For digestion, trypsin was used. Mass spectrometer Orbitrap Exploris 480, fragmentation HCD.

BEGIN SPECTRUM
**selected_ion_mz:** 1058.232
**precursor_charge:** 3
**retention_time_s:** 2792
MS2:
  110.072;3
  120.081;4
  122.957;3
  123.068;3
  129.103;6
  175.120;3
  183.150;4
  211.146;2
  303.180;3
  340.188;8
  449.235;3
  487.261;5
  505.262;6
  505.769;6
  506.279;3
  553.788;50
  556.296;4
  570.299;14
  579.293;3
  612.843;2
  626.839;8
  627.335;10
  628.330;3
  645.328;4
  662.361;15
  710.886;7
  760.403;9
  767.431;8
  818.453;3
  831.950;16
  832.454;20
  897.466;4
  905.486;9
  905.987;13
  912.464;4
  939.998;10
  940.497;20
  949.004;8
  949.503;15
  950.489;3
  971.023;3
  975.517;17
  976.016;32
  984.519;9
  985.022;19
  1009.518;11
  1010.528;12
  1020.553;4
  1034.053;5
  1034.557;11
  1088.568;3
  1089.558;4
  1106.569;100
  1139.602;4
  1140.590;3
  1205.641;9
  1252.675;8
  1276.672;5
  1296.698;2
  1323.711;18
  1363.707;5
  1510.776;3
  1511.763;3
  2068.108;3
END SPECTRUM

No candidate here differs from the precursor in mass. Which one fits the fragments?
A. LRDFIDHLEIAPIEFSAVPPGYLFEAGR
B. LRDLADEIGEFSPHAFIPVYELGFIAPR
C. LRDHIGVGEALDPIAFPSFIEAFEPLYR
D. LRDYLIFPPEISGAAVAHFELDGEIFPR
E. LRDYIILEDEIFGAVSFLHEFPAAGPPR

Option A. Series b and y, matched ions: 27 for A, 1 for B, 4 for C, 2 for D and 1 for E.

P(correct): 0.99
Interpreted peaks: y1+ +R = 175.120; y3+ +AG = 303.180; y5+ +FE = 579.293; y8+ +GYL = 912.464; y9+ +P = 1009.518; y9++ = 505.262; y10+ +P = 1106.569; y10++ = 553.788; y11+ +V = 1205.641; y12+ +A = 1276.672; y13+ +S = 1363.707; y14+ +F = 1510.776; b6+ = 760.403; b7+ +H = 897.466; b7++ = 449.235; b9++ +LE = 570.299; b10+ +I = 1252.675; b10++ = 626.839; b11+ +A = 1323.711; b11++ = 662.361; b12++ +P = 710.886; b13++ +I = 767.431; b14++ +E = 831.950; b15++ +F = 905.486; b16++ +S = 949.004; b17++ +A = 984.519; b18++ +V = 1034.053; y10-H2O+ = 1088.568; b16-H2O++ = 939.998; b16-NH3++ = 940.497; b17-H2O++ = 975.517; b17-NH3++ = 976.016; int. PI-CO = 183.150; int. PI = 211.146; int. PIE = 340.188; int. PIEF = 487.261; int. PIEFSA = 645.328; Imm-H = 110.072; Imm-F = 120.081; y9++ isotope = 505.769; b14++ isotope = 832.454; b15++ isotope = 905.987; b16++ isotope = 949.503; b17++ isotope = 985.022; y9+ isotope = 1010.528; b18++ isotope = 1034.557